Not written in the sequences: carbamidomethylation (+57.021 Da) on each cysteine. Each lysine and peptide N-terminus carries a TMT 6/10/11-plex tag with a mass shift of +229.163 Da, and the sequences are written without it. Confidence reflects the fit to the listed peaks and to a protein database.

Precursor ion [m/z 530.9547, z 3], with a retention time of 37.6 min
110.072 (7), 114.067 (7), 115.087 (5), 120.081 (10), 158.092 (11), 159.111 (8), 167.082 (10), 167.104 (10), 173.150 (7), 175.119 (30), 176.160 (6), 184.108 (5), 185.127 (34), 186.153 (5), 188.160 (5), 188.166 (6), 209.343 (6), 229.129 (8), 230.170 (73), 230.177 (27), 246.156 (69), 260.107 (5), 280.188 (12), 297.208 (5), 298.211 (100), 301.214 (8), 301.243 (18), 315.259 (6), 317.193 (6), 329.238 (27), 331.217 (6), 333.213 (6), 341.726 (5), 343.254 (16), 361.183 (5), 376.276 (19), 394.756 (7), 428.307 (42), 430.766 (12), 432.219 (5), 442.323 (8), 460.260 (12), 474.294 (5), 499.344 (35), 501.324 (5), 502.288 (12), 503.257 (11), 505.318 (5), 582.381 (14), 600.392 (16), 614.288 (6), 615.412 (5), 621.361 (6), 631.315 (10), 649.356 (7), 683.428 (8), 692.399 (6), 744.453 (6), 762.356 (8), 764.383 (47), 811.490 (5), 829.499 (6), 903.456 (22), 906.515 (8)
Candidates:
1. VVATTQMQAADAR, probability 99%
PTMs: only the fixed ones | Calculated monoisotopic mass: 1589.8398 Da | Matched intensity: 44% | Bond coverage: 11 of 12 | From protein: Aminopeptidase N (ANPEP, P15144) | Order not fixed by the main ion series: T5-Q6
Annotation: 230.170 cleaved tag; 246.156 y2; 428.307 b2; 499.344 b3; 175.119 y1; 329.238 b1; 301.243 a1; 600.392 b4; 582.381 b4-H2O; 503.257 y5; 158.092 y1-NH3; 631.315 y6; 229.129 y2-NH3; 683.428 b5-H2O; 762.356 y7; 614.288 y6-NH3; 829.499 b6; 432.219 y4; 811.490 b6-H2O; 361.183 y3

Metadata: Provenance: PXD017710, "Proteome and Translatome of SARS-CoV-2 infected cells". Species sampled: Homo sapiens. Sample details: run type: fraction series; material: cells; fraction: 4. Protease used: trypsin. MS instrument: Q Exactive HF | fragmentation: HCD.